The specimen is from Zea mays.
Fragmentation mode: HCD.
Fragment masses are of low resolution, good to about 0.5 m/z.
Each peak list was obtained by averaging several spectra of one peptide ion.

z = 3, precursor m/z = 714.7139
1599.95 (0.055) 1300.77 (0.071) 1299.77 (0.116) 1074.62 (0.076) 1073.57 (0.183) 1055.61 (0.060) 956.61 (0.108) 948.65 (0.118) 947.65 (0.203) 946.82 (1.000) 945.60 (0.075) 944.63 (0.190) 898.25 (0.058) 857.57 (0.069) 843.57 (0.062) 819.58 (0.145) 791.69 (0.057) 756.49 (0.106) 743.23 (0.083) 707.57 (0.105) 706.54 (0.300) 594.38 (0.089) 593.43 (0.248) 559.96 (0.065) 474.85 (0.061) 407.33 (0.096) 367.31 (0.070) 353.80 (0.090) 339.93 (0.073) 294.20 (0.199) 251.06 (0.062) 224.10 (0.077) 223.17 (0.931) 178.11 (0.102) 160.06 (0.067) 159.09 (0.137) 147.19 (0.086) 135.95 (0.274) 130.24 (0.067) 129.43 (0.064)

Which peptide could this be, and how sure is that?
SYPLRPELIESTYWLFK, 99%

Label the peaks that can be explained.
y1-NH3 = 130.24, imm. Y = 135.95, y1 = 147.19, imm. W = 159.09, a2 = 223.17, b2 = 251.06, y2 = 294.20, y3 = 407.33, y4 = 593.43, y4 M+1 = 594.38, y5 = 756.49, b7 = 843.57, y6 = 857.57, y14^2 = 898.25, y7 = 944.63, y7 M+1 = 945.60, y15^2 = 946.82, b8 = 956.61, y8-H2O = 1055.61, y8 = 1073.57, y8 M+1 = 1074.62, y10 = 1299.77, y10 M+1 = 1300.77

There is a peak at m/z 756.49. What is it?
Ion y5 is the peak at m/z 756.49: the last 5 residues (YWLFK), charge 1+.

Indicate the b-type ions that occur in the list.
b2, b7 and b8.

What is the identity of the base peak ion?
Assignment for m/z 946.82: y15^2, i.e. the last 15 residues (PLRPELIESTYWLFK), charge 2+.

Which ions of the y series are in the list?
y1, y2, y3, y4, y5, y6, y7, y8, y10, y14 and y15.